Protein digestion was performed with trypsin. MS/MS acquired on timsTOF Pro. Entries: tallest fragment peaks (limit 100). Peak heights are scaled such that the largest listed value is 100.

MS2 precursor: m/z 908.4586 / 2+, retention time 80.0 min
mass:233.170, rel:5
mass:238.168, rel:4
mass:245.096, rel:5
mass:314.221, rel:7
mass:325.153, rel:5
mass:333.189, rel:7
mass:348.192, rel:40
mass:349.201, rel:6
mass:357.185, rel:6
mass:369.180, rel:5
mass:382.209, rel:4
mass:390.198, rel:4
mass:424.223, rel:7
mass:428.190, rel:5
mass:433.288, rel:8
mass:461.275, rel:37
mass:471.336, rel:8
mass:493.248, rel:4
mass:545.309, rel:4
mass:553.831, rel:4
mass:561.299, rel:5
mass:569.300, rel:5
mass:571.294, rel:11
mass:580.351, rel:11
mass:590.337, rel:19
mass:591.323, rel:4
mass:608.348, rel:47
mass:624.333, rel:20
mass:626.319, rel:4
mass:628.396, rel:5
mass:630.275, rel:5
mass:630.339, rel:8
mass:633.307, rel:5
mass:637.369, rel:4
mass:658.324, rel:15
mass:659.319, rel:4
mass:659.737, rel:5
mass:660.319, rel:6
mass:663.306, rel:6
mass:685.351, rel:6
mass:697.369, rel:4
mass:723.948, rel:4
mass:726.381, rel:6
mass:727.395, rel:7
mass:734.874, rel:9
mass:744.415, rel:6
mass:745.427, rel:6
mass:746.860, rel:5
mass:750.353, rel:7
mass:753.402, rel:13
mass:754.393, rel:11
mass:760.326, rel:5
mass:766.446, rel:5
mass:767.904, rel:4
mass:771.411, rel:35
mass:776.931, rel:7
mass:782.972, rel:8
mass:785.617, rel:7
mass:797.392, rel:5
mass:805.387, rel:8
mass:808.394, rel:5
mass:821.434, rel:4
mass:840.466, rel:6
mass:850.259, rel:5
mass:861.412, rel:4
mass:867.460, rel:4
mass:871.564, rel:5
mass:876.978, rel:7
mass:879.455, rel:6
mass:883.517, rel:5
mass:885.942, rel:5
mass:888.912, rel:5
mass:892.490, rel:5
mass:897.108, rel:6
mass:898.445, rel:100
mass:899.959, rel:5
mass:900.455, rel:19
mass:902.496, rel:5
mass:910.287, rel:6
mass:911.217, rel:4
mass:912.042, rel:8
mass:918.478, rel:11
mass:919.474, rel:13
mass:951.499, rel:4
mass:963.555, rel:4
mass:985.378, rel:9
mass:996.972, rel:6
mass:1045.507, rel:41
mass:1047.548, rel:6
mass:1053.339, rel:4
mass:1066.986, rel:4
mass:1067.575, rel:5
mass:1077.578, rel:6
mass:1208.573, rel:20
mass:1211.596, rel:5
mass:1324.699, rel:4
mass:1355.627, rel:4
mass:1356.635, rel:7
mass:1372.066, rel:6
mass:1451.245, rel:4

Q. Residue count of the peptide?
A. Its length is 15 residues.

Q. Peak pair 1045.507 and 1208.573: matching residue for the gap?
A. The two peaks differ by 163.066; this matches tyrosine (Y), residue mass 163.063.

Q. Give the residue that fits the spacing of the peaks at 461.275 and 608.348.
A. The interval measures 147.073 and matches phenylalanine (F), residue mass 147.068.

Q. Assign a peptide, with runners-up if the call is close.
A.
1. SLFLFYFPAAYYASR, 0.99

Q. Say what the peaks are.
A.
| m/z | ion |
|---|---|
| 898.445 | y8 |
| 608.348 | b5 |
| 1045.507 | y9 |
| 348.192 | b3 |
| 461.275 | b4 |
| 771.411 | b6 |
| 1208.573 | y10 |
| 590.337 | b5-H2O |
| 900.455 | b7-H2O |
| 753.402 | b6-H2O |
| 571.294 | FLFY internal |
| 580.351 | a5 |
| 918.478 | b7 |
| 734.874 | y12^2 |
| 424.223 | LFY internal |
| 1356.635 | y11 iso1 |
| 333.189 | y3 |
| 808.394 | y13^2 |
| 899.959 | parent-NH3^2 |
| 1355.627 | y11 |
| 659.319 | y5 |